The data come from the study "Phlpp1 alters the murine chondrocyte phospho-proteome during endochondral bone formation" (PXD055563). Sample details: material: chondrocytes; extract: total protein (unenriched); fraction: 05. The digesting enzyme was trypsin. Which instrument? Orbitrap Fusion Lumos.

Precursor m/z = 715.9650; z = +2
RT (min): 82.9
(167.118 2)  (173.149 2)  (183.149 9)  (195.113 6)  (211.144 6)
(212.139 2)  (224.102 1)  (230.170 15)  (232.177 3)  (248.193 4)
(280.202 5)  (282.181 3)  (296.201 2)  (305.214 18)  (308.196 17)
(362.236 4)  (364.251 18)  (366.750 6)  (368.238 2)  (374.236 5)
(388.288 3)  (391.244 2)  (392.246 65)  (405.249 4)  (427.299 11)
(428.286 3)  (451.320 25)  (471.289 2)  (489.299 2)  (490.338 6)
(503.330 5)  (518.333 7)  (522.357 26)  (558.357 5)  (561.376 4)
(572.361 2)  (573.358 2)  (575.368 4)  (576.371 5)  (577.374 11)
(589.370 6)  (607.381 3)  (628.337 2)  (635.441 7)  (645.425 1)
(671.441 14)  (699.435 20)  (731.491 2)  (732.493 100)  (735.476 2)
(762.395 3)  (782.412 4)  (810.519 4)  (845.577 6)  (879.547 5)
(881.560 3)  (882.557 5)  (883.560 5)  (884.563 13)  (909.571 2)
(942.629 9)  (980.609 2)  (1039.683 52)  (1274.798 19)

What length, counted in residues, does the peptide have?
8 residues in total.

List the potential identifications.
(tmtpro)-SPPIPLAK(tmtpro) - 99%

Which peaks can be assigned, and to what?
167.12 [int(PP-CO)], 183.15 [int(PI-CO)], 195.11 [int(PP)], 211.14 [int(PI)], 282.18 [int(PLA)], 305.21 [intact tag], 308.20 [int(PPI)], 364.25 [a1], 366.75 [y4^2], 392.25 [b1], 405.25 [int(PPIP)], 451.32 [y1], 471.29 [b2-H2O], 489.30 [b2], 518.33 [int(PPIPL)], 522.36 [y2], 558.36 [a3], 589.37 [int(PPIPLA)], 635.44 [y3], 671.44 [a4], 699.44 [b4], 732.49 [y4], 845.58 [y5], 909.57 [b6], 942.63 [y6], 980.61 [b7], 1039.68 [y7]

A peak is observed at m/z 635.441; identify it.
You are looking at y3 at m/z 635.441, which corresponds to the last 3 residues (LAK), charge 1+.

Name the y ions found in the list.
y1, y2, y3, y4, y5, y6 and y7.

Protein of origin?
Protein disulfide-isomerase A4 (Pdia4, P08003), residues 220 to 227.